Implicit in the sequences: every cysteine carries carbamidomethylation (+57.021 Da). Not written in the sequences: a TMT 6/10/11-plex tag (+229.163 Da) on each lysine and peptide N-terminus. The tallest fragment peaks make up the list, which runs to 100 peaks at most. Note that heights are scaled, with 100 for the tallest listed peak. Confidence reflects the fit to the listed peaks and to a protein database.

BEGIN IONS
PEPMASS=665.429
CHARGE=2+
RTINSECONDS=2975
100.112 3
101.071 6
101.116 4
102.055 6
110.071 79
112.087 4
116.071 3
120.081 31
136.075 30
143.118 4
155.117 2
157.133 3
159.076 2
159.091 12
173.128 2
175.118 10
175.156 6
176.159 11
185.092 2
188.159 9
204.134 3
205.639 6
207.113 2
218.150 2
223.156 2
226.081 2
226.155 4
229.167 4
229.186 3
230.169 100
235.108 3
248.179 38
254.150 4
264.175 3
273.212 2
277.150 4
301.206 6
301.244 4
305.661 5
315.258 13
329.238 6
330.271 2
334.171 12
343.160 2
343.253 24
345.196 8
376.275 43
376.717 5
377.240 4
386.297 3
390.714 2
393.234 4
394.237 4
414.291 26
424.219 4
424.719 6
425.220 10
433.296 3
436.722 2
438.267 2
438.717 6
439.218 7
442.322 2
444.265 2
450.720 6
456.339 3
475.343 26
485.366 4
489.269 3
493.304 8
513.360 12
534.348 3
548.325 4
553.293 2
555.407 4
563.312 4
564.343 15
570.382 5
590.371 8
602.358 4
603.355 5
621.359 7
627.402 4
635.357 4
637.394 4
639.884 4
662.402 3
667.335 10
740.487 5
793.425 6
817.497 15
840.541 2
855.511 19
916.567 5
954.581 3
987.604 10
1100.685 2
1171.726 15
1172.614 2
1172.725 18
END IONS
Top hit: LAVGGLDVK
ID confidence: 0.99
Also possible: none in contention
Modifications: only the fixed ones | Molecular formula: C55[13C]8H110N12[15N]2O16 | Calculated monoisotopic mass: 1328.8433 Da | Species: Homo sapiens | Observed mass: 1328.843 Da | Termini: one end was not made by the enzyme | Order not fixed by the main ion series: none
What each peak is: 376.275: y1, 475.343: y2, 590.371: y3, 817.497: y6, 916.567: y7, 987.604: y8, 343.253: b1, 414.291: b2, 513.360: b3, 570.382: b4, 627.402: b5, 740.487: b6, 855.511: b7, 954.581: b8, 315.258: a1, 386.297: a2, 485.366: a3, 343.160: internal GGLD, 230.169: tag ion

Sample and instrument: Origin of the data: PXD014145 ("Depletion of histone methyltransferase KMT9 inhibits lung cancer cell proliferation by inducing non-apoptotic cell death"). Derived from Homo sapiens. Sample conditions: strain: A549; material: cells; time: 3 days after transfection; medium: DMEM with 10% fetal calf serum; mixed conditions: siControl and siKMT9alpha knock-down, 4 replicates each. Protease: trypsin. The instrument in this experiment was Q Exactive; ions were fragmented by HCD.